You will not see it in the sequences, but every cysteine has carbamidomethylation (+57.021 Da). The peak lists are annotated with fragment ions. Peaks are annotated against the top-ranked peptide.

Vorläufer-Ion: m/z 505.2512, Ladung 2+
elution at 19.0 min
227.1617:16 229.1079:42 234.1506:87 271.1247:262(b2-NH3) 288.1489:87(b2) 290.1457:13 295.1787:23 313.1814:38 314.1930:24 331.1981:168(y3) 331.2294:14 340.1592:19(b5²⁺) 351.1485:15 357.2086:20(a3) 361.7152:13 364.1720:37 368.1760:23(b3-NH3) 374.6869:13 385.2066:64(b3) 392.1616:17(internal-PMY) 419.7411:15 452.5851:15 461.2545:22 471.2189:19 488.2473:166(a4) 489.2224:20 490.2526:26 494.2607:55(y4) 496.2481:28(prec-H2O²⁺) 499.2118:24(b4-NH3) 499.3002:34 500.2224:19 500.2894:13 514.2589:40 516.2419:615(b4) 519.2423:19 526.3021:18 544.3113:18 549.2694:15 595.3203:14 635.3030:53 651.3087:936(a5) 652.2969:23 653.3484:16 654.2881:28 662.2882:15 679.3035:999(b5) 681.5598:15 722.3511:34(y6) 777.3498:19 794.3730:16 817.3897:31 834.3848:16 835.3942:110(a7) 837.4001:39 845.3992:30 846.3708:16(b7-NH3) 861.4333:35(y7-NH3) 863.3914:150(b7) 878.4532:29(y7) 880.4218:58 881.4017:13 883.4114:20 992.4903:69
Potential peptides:
#1 MRPMYPSK: 0.95
Mods: none
Elemental formula: C44H72N12O11S2
Calculated monoisotopic mass: 1008.4885 Da
Bond coverage: 6 of 7
Stretches of unproven order: P6-S7

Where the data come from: The study characterises the host–parasite interface between Ligula intestinalis plerocercoids and their fish host, the common bream. Proteomes of tegumental washes from the parasite surface and of body cavity washes from infected and uninfected bream were compared, with each sample run in duplicate. Washes in PBS with protease inhibitors; SDS lysis, TCEP reduction, chloroacetamide alkylation, S-Trap trypsin digestion; nano-LC on Aurora C18 column, 70-min gradient; timsTOF Pro positive-mode DDA-PASEF. Conditions of this sample: extract: PBS wash with protease inhibitors. Proteolytic enzyme: trypsin. The peptides were measured on timsTOF Pro.